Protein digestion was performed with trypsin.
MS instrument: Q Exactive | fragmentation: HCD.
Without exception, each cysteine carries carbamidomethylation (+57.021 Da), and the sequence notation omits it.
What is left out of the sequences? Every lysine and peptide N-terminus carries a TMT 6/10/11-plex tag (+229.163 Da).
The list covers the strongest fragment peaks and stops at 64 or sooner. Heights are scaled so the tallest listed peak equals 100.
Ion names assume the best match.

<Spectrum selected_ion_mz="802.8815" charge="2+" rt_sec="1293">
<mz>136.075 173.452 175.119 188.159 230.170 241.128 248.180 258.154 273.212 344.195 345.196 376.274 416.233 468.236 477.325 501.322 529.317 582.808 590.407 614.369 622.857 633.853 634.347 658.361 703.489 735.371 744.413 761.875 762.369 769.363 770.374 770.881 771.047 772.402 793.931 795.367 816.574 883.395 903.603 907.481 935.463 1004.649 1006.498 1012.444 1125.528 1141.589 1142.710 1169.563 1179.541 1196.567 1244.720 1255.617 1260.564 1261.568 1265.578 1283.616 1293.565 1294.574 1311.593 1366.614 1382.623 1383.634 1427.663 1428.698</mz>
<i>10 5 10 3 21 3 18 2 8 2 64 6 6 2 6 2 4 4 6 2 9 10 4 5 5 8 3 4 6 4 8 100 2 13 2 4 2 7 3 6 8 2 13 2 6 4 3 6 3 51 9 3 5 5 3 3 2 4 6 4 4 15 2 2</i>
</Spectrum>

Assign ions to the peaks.
y1 +R at 175.119, y10 at 1260.564, b1 +N[+0.9840] at 345.196, b2 +A at 416.233, b3 +L at 529.317, b4 +E at 658.361, b5 +N at 772.402, b6 +Y at 935.463, b7 +A at 1006.498, b8 +Y at 1169.563, b9 +N at 1283.616, y2-CH4SO at 258.154, y6-CH4SO at 769.363, y8-CH4SO at 1012.444, y9-CH4SO at 1125.528, y10-CH4SO at 1196.567, a3 at 501.322, a9 at 1255.617, precursor-CH4SO++ at 770.881, immonium Y at 136.075, intact tag at 230.170, y10 13C at 1261.568

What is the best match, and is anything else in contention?
#1 N[+0.9840]ALENYAYNM[+15.9949]R: 99%

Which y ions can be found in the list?
y1 and y10.

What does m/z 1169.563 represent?
The peak at m/z 1169.563 comes from b8, that is, the first 8 residues (NALENYAY), charge 1+.

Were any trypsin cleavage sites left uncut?
No, none.